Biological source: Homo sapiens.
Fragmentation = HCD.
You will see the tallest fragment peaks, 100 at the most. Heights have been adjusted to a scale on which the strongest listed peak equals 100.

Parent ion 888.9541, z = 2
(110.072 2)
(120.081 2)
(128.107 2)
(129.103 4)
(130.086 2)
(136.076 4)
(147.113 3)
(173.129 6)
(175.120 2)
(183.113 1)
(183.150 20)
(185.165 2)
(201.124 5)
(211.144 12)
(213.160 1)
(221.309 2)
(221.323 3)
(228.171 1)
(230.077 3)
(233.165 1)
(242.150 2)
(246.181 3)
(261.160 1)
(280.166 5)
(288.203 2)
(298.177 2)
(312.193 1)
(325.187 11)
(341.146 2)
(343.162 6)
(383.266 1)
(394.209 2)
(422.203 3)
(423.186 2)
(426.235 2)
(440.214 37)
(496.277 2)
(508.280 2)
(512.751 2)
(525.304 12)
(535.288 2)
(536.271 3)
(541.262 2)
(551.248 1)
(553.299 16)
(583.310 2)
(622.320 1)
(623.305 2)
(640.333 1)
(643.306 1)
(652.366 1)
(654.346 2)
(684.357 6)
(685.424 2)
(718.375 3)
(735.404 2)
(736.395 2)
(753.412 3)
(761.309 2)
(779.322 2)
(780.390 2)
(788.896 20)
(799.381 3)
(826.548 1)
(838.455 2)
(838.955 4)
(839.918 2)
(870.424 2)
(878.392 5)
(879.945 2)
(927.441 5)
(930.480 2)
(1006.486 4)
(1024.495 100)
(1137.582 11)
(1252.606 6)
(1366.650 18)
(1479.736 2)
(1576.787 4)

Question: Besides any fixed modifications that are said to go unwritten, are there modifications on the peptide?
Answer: No, none to report.

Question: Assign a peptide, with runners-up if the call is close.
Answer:
1) VTPINDLPGADTSSYVK | confident, 99%

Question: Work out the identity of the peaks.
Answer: 129.10 [y1-H2O], 130.09 [y1-NH3], 136.08 [Imm-Y], 147.11 [y1], 173.13 [a2], 183.11 [b2-H2O], 183.15 [internal-PI-CO], 201.12 [b2], 211.14 [internal-PI], 228.17 [y2-H2O], 230.08 [internal-ND], 246.18 [y2], 280.17 [b3-H2O], 298.18 [b3], 312.19 [internal-TPI], 325.19 [internal-PIN], 341.15 [internal-PGAD], 343.16 [internal-IND], 426.24 [internal-TPIN], 440.21 [internal-PIND], 496.28 [y4], 508.28 [b5-NH3], 512.75 [y10^2], 525.30 [b5], 553.30 [internal-PINDL], 583.31 [y5], 622.32 [b6-H2O], 623.31 [b6-NH3], 640.33 [b6], 684.36 [y6], 735.40 [b7-H2O], 736.40 [b7-NH3], 753.41 [b7], 780.39 [y15-NH3^2], 788.90 [y15^2], 799.38 [y7], 870.42 [y8], 879.95 [parent-H2O^2], 927.44 [y9], 1006.49 [y10-H2O], 1024.50 [y10], 1137.58 [y11], 1252.61 [y12], 1366.65 [y13], 1479.74 [y14], 1576.79 [y15]

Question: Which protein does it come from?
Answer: Gamma-adducin (ADD3, Q9UEY8), residues 116 to 132.